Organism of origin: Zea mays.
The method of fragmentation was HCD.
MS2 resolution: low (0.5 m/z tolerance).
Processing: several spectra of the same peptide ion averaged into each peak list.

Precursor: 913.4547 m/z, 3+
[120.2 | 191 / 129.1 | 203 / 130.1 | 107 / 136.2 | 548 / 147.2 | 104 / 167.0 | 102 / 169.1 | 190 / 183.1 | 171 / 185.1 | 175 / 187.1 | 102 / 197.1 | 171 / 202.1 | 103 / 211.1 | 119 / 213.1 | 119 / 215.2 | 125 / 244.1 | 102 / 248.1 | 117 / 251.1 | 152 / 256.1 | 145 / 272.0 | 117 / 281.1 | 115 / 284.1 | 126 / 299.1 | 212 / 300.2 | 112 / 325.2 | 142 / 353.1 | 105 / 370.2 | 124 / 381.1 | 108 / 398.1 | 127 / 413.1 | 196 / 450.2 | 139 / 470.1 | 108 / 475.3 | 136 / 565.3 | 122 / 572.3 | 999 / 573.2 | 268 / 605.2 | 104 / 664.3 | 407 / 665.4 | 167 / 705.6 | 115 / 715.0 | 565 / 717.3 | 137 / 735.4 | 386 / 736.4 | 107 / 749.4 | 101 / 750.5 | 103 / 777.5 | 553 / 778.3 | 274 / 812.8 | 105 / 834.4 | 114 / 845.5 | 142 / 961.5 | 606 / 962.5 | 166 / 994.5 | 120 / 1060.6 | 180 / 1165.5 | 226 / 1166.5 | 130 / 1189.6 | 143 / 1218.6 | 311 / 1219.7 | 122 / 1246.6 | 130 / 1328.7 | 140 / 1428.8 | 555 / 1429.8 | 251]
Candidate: HLLSNVLPSVEGYYGN(deam)C(cam)VYPGGLTK
Reliability: 99%
Mods: deamidation on N16 and carbamidomethylation on C17
Monoisotopic mass: 2737.3422 Da
Share of listed intensity explained: 48%
Backbone bonds with an ion: 15 of 24
Order not shown by the fragments: H1-L2, L3-N5, P8-S9, E11-Y13, G15-N16, G21-L23
Explained peaks: 129.1 y1-H2O, 136.2 imm Y, 147.2 y1, 248.1 y2, 251.1 b2, 475.3 y5, 565.3 b5, 572.3 y6, 573.2 y6 M+1, 664.3 b6, 705.6 b13^2+, 735.4 y7, 736.4 y7 M+1, 749.4 a7, 777.5 b7, 778.3 b7 M+1, 834.4 y8, 961.5 b9, 962.5 b9 M+1, 994.5 y9, 1060.6 b10, 1166.5 y11, 1189.6 b11 or b22^2+, 1246.6 b12 or b23^2+